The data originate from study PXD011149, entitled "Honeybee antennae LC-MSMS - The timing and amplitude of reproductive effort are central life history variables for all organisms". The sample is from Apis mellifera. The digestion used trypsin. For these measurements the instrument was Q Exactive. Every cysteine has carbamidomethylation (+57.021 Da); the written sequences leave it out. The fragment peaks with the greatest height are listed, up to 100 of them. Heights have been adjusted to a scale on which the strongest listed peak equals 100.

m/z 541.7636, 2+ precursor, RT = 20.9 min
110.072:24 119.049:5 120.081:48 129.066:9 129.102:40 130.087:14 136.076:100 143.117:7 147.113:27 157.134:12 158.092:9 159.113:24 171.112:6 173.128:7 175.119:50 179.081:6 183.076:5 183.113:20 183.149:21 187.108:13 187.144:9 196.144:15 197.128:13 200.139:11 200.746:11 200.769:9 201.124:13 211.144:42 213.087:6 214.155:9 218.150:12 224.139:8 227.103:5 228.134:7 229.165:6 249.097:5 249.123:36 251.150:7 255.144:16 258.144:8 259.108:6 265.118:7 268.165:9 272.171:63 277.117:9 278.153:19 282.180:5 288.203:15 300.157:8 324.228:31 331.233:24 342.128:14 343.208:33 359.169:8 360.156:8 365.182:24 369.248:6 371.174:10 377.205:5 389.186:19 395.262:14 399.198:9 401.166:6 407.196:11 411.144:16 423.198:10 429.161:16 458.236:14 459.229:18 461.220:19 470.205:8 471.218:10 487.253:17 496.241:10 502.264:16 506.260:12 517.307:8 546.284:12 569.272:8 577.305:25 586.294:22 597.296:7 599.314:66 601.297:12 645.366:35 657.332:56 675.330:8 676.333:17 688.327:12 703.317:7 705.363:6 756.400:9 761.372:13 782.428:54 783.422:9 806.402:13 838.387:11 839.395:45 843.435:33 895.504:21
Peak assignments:
| m/z | ion |
|---|---|
| 147.113 | y1 +K |
| 278.153 | y2 +M |
| 407.196 | y3 +E |
| 506.260 | y4 +V |
| 577.305 | y5 +A |
| 705.363 | y6 +Q |
| 806.402 | y7 +T |
| 277.117 | b2 +EF |
| 676.333 | b6 |
| 129.102 | y1-H2O |
| 130.087 | y1-NH3 |
| 389.186 | y3-H2O |
| 688.327 | y6-NH3 |
| 259.108 | b2-H2O |
| 360.156 | b3-H2O |
| 249.123 | a2 |
| 120.081 | imm. F |
Leading candidate: EFTQAVEMK (prob. 99%)
Modifications: none
Formula: C47H75N11O16S
Theoretical neutral mass: 1081.5114 Da
Mass error: +1.2 ppm
Share of listed intensity explained: 18%
Bond coverage: 7 of 8
Organism: Apis mellifera
Observed mass: 1081.513 Da